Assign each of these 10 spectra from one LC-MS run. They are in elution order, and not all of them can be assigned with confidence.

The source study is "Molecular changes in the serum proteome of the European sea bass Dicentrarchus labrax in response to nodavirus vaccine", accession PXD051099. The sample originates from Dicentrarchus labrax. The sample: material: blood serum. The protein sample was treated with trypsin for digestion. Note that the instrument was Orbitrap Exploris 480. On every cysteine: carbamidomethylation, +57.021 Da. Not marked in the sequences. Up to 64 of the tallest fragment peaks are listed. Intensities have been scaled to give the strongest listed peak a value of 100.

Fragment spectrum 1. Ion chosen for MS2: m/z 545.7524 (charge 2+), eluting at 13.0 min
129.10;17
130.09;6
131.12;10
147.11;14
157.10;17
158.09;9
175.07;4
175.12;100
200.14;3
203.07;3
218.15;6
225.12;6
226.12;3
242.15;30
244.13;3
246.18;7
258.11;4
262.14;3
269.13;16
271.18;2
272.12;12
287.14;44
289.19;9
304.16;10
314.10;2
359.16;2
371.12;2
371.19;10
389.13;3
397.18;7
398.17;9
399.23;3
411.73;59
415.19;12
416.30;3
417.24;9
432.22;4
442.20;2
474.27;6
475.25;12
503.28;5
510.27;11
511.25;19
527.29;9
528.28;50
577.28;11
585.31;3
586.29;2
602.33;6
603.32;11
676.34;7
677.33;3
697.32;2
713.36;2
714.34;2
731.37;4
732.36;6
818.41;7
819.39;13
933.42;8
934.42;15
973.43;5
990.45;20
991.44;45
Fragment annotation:
m/z 147.11: y1 +K
m/z 218.15: y2 +A
m/z 289.19: y3 +A
m/z 417.24: y4 +Q
m/z 474.27: y5 +G
m/z 603.32: y6 +Q(deam)
m/z 732.36: y7 +E
m/z 819.39: y8 +S
m/z 934.42: y9 +D
m/z 991.44: y10 +G
m/z 157.10: b2 +VG
m/z 272.12: b3 +D
m/z 359.16: b4 +S
m/z 130.09: y1-NH3
m/z 200.14: y2-H2O
m/z 271.18: y3-H2O
m/z 399.23: y4-H2O
m/z 586.29: y6-NH3
m/z 714.34: y7-H2O
m/z 973.43: y10-H2O
m/z 129.10: a2
m/z 244.13: a3
m/z 389.13: int GDSE
Interpretation: VGDSEQ(deam)GQAAK
Probability: 0.65
Other possibilities: VGDSEQGQ(deam)AAK, probability 0.25
The doubt is over which residue is modified.

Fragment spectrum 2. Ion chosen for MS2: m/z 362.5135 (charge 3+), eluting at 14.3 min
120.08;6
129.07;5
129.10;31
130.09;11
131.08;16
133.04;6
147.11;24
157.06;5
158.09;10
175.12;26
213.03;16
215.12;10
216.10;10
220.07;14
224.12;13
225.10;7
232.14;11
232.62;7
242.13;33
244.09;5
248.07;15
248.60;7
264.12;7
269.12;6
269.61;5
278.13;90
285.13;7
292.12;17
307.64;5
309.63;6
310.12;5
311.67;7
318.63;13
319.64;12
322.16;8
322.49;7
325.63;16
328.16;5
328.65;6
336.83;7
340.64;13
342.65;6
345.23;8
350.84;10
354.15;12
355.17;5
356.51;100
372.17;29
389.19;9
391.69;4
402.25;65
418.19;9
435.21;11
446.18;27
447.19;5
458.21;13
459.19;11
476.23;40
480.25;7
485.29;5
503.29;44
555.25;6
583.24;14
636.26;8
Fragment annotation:
m/z 175.12: y1 +R
m/z 232.14: y2 +G
m/z 345.23: y3 +L
m/z 402.25: y4 +G
m/z 503.29: y5 +T
m/z 446.18: b3 +(ac)-RSC
m/z 583.24: b4 +H
m/z 292.12: b4²⁺
m/z 342.65: b5²⁺ +T
m/z 158.09: y1-NH3
m/z 215.12: y2-NH3
m/z 485.29: y5-H2O
m/z 311.67: y6-H2O²⁺
m/z 391.69: y7-H2O²⁺
m/z 435.21: y8-H2O²⁺
m/z 418.19: a3
m/z 555.25: a4
m/z 356.51: precursor-H2O³⁺
m/z 133.04: imm(C(cam))
Interpretation: (ac)-RSCHTGLGR
Probability: 0.85

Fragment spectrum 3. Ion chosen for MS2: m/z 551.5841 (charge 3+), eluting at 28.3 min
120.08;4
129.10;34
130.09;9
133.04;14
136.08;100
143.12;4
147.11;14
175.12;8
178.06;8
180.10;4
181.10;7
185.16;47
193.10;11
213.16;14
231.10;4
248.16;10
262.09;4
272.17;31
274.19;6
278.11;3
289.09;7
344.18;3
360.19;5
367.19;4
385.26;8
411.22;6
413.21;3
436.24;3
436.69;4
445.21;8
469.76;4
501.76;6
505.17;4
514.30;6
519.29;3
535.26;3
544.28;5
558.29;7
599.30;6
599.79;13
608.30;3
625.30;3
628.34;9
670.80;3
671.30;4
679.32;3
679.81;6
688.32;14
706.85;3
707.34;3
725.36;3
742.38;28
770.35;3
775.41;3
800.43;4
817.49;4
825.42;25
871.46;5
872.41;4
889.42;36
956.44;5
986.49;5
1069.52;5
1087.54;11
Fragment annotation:
m/z 147.11: y1 +K
m/z 248.16: y2 +T
m/z 411.22: y3 +Y
m/z 558.29: y4 +F
m/z 800.43: y6 +NK
m/z 871.46: y7 +A
m/z 436.24: y7²⁺
m/z 986.49: y8 +N(deam)
m/z 1087.54: y9 +T
m/z 544.28: y9²⁺
m/z 608.30: y10²⁺ +Q
m/z 688.32: y11²⁺ +C
m/z 278.11: b3 +GGY
m/z 129.10: y1-H2O
m/z 130.09: y1-NH3
m/z 599.30: y10-H2O²⁺
m/z 599.79: y10-NH3²⁺
m/z 679.32: y11-H2O²⁺
m/z 679.81: y11-NH3²⁺
m/z 505.17: int CQTN(deam)
m/z 120.08: imm(F)
m/z 133.04: imm(C(cam))
m/z 136.08: imm(Y)
Interpretation: GGYCQTN(deam)ANKFYTK
Probability: 0.99

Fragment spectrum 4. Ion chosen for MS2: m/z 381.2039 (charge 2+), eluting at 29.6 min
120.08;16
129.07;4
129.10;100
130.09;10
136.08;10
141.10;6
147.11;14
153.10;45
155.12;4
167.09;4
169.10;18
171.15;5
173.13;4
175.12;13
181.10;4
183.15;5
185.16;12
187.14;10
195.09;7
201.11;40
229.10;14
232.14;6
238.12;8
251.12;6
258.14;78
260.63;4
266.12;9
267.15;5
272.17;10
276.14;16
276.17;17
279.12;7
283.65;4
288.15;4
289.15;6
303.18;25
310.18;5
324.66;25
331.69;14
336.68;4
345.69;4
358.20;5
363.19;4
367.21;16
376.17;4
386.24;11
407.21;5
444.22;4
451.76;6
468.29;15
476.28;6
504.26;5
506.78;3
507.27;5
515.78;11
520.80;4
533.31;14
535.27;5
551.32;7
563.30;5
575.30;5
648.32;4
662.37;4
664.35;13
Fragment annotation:
m/z 258.14: y3 +PAA
m/z 386.24: y4 +K
m/z 533.31: y5 +F
m/z 664.35: y6 +M
m/z 229.10: b2 +PM
m/z 376.17: b3 +F
m/z 504.26: b4 +K
m/z 336.68: b6²⁺ +PA
m/z 201.11: a2
m/z 407.21: int MFK
m/z 120.08: imm(F)
Interpretation: PMFKPAA
Probability: 0.95

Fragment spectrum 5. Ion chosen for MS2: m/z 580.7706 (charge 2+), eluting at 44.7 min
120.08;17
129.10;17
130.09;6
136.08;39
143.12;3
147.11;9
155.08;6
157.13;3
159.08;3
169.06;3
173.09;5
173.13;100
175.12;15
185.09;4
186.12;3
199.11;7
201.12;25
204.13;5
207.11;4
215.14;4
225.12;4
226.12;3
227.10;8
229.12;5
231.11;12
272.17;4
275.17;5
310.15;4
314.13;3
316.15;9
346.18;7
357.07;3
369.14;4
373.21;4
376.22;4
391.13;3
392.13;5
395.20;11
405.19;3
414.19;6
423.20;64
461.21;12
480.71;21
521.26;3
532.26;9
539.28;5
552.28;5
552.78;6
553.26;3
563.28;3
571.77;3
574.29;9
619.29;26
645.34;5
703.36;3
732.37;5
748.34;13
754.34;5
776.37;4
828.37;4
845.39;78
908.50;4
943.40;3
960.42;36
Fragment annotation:
m/z 175.12: y1 +R
m/z 395.20: y3 +GY
m/z 532.26: y4 +H
m/z 619.29: y5 +S
m/z 310.15: y5²⁺
m/z 748.34: y6 +E
m/z 845.39: y7 +P
m/z 423.20: y7²⁺
m/z 960.42: y8 +D
m/z 480.71: y8²⁺
m/z 201.12: b2 +SI
m/z 316.15: b3 +D
m/z 828.37: y7-NH3
m/z 414.19: y7-H2O²⁺
m/z 173.13: a2
m/z 571.77: precursor-H2O²⁺
m/z 199.11: int PE-CO
m/z 227.10: int PE
m/z 229.12: int ID
m/z 314.13: int PES
m/z 136.08: imm(Y)
Interpretation: SIDPESHGYR
Probability: 0.99

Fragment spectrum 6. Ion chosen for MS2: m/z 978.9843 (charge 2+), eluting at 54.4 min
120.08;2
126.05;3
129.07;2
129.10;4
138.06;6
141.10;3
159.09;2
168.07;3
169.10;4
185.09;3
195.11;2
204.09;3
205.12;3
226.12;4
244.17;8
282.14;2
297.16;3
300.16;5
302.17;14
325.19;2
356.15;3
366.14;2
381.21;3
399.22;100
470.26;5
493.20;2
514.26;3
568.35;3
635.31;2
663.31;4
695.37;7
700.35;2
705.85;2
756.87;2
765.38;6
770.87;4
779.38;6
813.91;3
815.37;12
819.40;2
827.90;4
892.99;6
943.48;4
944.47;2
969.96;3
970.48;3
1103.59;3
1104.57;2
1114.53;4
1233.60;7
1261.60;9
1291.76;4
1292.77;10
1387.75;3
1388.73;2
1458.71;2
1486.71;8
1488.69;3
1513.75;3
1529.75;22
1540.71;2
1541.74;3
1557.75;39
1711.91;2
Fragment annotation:
m/z 205.12: y2 +SV
m/z 302.17: y3 +P
m/z 399.22: y4 +P
m/z 470.26: y5 +A
m/z 695.37: y7 +PQ
m/z 514.26: b4
m/z 700.35: b5 +W
m/z 815.37: b6 +D
m/z 1114.53: b9 +KGN
m/z 1261.60: b10 +F
m/z 1486.71: b12 +PQ
m/z 1557.75: b13 +A
m/z 779.38: b13²⁺
m/z 827.90: b14²⁺ +P
m/z 381.21: y4-H2O
m/z 1540.71: b13-NH3
m/z 770.87: b13-NH3²⁺
m/z 819.40: b14-NH3²⁺
m/z 1233.60: a10
m/z 1458.71: a12
m/z 1529.75: a13
m/z 969.96: precursor-NH3²⁺
m/z 141.10: int AP-CO
m/z 169.10: int AP
m/z 185.09: int PS
m/z 195.11: int PP
m/z 226.12: int PQ
m/z 282.14: int PPS
m/z 297.16: int PQA
m/z 120.08: imm(F)
m/z 159.09: imm(W)
Interpretation: VREEWDKGNFPQAPPSV as its M+1 isotope
Probability: 0.99

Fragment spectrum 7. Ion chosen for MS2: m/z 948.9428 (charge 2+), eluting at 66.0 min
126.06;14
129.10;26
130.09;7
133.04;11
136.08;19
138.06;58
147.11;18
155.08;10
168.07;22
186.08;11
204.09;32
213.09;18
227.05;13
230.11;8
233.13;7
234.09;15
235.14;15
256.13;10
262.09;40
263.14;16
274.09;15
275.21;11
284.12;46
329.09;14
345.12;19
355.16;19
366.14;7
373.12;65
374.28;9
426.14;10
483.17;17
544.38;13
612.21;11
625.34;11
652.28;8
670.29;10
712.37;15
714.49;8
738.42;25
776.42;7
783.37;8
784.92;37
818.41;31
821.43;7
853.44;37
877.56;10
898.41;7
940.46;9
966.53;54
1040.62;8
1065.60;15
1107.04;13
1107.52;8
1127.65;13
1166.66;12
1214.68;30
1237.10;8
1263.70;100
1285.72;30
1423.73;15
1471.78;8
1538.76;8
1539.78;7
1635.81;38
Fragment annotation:
m/z 147.11: y1 +K
m/z 625.34: y6
m/z 738.42: y7 +L
m/z 853.44: y8 +D
m/z 966.53: y9 +I
m/z 1065.60: y10 +V
m/z 1263.70: y12 +PT
m/z 1423.73: y13 +C
m/z 712.37: y13²⁺
m/z 1538.76: y14 +D
m/z 1635.81: y15 +P
m/z 818.41: y15²⁺
m/z 262.09: b2 +TC
m/z 129.10: y1-H2O
m/z 130.09: y1-NH3
m/z 234.09: a2
m/z 373.12: int CPD
m/z 670.29: int PDCPTV
m/z 133.04: imm(C(cam))
Interpretation: TCPDCPTVIDLN(-nh3)GPQVK
Probability: 0.40
Other possibilities: TCPDCPTVIDLNGPQ(-nh3)VK, probability 0.30
The doubt is over which residue is modified.

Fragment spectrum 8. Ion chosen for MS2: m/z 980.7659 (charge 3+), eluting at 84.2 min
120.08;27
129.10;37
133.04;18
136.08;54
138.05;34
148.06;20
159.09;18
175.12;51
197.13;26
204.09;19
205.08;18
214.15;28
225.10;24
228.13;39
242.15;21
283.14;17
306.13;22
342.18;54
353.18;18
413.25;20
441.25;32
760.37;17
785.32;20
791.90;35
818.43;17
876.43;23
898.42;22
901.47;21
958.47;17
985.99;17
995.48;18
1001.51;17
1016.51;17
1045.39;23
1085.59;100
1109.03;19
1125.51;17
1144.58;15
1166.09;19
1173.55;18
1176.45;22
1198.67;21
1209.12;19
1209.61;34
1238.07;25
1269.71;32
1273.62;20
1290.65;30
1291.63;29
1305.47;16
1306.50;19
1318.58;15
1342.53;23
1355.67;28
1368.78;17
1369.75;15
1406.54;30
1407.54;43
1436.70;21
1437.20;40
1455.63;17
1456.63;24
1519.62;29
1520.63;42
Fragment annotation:
m/z 148.06: y1 +E
m/z 205.08: y2 +G
m/z 306.13: y3 +T
m/z 225.10: b2 +HS
m/z 785.32: b8
m/z 898.42: b9 +I
m/z 791.90: b16²⁺
m/z 985.99: b19²⁺ +PYQ
m/z 1109.03: b21²⁺ +MD
m/z 1173.55: b22²⁺ +E
m/z 1238.07: b23²⁺ +E
m/z 1125.51: b12-H2O
m/z 133.04: imm(C(cam))
m/z 136.08: imm(Y)
Interpretation: HSN(deam)MSGGLISASLLGRPYQMDEECTGE
Probability: 0.80

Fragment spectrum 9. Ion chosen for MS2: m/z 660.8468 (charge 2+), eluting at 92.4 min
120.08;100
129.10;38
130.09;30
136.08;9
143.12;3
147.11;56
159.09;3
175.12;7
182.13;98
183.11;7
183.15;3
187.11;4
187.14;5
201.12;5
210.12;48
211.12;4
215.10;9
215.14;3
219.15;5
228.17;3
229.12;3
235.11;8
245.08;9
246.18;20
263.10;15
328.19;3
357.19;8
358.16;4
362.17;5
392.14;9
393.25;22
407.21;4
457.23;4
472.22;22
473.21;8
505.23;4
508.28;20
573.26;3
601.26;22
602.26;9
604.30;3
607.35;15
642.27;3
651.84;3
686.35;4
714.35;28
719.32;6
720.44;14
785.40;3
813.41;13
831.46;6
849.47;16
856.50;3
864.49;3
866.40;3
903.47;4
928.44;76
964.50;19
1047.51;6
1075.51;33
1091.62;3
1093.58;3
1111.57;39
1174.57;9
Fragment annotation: no ion series assigned
Interpretation: not identified

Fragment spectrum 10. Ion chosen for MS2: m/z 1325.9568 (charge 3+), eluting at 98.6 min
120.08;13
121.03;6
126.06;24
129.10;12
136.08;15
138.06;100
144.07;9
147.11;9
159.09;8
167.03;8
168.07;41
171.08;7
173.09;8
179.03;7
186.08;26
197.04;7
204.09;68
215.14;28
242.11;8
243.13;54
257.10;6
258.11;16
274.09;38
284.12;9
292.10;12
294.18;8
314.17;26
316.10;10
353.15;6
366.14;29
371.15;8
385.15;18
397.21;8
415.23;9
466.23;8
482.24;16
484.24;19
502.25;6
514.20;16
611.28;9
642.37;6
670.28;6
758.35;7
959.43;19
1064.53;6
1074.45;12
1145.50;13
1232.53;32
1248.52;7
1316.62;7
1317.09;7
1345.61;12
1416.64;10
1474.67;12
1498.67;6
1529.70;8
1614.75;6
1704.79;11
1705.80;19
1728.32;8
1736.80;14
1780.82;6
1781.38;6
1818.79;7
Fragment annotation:
m/z 147.11: y1 +K
m/z 294.18: y2 +F
m/z 482.24: y4 +GM
m/z 611.28: y5 +E
m/z 758.35: y6 +F
m/z 959.43: y8 +SN
m/z 1074.45: y9 +D
m/z 1145.50: y10 +A
m/z 1232.53: y11 +S
m/z 1345.61: y12 +I
m/z 1474.67: y13 +E
m/z 1818.79: y16 +NTE
m/z 1529.70: y28²⁺
m/z 1614.75: y30²⁺ +GL
m/z 1736.80: y32²⁺ +PF
m/z 243.13: b2 +IE
m/z 314.17: b3 +A
m/z 502.25: b5 +TS
m/z 129.10: y1-H2O
m/z 397.21: b4-H2O
m/z 484.24: b5-H2O
m/z 215.14: a2
m/z 120.08: imm(F)
Interpretation: IEATSPFGLNIALEHTGM(ox)SGINTEEISADSNFEGMFK as its M+2 isotope
Probability: 0.90
Other possibilities: IEATSPFGLNIALEH(ox)TGMSGINTEEISADSNFEGMFK as its M+2 isotope, probability 0.10
The doubt is over which residue is modified.